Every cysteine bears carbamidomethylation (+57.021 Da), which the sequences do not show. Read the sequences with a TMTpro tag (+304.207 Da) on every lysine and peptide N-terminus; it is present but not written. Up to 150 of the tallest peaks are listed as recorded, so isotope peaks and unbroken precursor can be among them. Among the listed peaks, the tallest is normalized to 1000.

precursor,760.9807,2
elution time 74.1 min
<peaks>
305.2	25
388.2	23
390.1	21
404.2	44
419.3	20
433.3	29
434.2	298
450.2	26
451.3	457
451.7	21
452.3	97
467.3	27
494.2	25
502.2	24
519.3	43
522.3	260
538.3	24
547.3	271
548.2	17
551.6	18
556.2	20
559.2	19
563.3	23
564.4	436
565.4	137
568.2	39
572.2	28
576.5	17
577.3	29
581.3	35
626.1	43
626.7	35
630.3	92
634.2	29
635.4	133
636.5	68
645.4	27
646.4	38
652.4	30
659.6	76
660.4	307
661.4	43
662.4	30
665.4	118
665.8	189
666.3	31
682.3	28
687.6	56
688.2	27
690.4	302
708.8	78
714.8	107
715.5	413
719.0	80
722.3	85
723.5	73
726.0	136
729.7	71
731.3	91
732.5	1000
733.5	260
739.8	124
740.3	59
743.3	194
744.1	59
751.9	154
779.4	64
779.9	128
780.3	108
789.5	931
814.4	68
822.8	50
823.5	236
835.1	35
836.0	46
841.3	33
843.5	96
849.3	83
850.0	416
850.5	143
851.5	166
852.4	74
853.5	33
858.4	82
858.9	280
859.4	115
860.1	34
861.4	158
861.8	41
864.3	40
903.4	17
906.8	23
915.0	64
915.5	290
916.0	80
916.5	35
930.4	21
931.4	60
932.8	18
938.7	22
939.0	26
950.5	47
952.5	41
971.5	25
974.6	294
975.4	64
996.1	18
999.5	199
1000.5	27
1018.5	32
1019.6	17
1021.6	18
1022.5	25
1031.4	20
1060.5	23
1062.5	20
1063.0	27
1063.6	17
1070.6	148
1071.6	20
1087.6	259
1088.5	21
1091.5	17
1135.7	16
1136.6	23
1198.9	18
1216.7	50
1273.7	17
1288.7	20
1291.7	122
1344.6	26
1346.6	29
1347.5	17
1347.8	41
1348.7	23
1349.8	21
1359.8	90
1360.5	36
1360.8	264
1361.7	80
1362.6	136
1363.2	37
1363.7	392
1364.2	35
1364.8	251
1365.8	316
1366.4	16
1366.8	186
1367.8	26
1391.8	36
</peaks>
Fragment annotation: 451.3 y1 +K | 522.3 y2 +A | 635.4 y3 +I | 732.5 y4 +P | 861.4 y5 +E | 974.6 y6 +L | 1087.6 y7 +I | 434.2 b1 +E | 547.3 b2 +I | 660.4 b3 +L | 789.5 b4 +E | 999.5 b6 +PI | 1070.6 b7 +A | 433.3 y1-H2O | 843.5 y5-H2O | 519.3 a2 | 751.9 parent-H2O^2 | 548.2 b2+i | 636.5 y3+i | 661.4 b3+i | 733.5 y4+i | 975.4 y6+i | 1000.5 b6+i | 1071.6 b7+i | 1088.5 y7+i
Putative IDs:
1) EILEPIAK - 0.99
Elemental formula: C58[13C]14H123N11[15N]4O19
Monoisotopic mass: 1519.9471 Da
Precursor error: -0.2 ppm
Matched intensity: 37%
Bond coverage: 7 of 7
Protein: Serine--tRNA ligase (serS, A0A291QC04)
Residues: 418-425
Order taken from the database: none

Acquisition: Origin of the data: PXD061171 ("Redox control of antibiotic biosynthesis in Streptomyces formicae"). The sample was obtained from Streptomyces formicae. Experimental condition: material: whole-cell biomass; medium: SFM agar; time: 5 days growth. The proteins underwent trypsin digestion. Fragmentation by CID; spectra measured on Orbitrap Eclipse. MS2 resolution: low (0.5 m/z tolerance).